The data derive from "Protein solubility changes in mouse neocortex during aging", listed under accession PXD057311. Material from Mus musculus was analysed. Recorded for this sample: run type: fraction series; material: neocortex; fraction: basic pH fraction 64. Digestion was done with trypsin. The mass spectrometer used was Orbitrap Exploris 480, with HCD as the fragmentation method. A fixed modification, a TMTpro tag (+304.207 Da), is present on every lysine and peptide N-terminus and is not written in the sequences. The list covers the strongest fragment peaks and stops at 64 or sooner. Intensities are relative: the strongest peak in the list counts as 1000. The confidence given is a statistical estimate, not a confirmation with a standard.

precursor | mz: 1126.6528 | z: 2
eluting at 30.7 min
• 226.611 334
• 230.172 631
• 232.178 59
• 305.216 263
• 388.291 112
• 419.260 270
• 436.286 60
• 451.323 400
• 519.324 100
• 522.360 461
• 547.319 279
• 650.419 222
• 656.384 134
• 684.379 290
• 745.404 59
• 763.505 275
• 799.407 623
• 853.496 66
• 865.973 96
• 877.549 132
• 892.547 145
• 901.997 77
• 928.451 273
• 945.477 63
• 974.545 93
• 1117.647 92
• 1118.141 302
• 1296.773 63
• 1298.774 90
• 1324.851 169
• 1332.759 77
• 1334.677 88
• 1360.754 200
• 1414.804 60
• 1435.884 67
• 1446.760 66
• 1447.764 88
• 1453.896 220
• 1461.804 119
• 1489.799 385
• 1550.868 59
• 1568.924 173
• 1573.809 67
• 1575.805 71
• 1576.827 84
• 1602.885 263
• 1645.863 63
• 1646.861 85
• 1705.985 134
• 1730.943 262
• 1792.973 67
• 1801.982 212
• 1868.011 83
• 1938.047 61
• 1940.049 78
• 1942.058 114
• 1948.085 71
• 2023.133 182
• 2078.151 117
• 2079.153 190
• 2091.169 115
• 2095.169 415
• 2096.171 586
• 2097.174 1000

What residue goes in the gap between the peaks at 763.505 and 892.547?
The gap is 129.042, which matches glutamate (E), residue mass 129.043.

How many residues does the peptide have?
It contains 11 residues.

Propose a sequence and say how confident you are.
- NQHDEKELQAK, high

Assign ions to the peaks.
799.407 b4+ | 522.360 y2+ | 451.323 y1+ | 1489.799 b7+ | 1118.141 precursor-NH3++ | 684.379 b3+ | 547.319 b2+ | 763.505 y4+ | 928.451 b5+ | 419.260 b1+ | 1602.885 b8+ | 305.216 whole tag | 1730.943 b9+ | 650.419 y3+ | 1453.896 y7+ | 1801.982 b10+ | 1360.754 b6+ | 1568.924 y8+ | 1324.851 y6+ | 892.547 y5+ | 656.384 a3+ | 1705.985 y9+ | 1461.804 a7+ | 519.324 a2+ | 865.973 b9++ | 1117.647 precursor-H2O++ | 1332.759 a6+ | 1435.884 y7-H2O+ | 853.496 y9++ | 745.404 b7++

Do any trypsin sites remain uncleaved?
Number missed: 1, directly after K6.

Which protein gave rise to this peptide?
Microtubule-associated protein 2 (Map2, P20357), residues 611 to 621.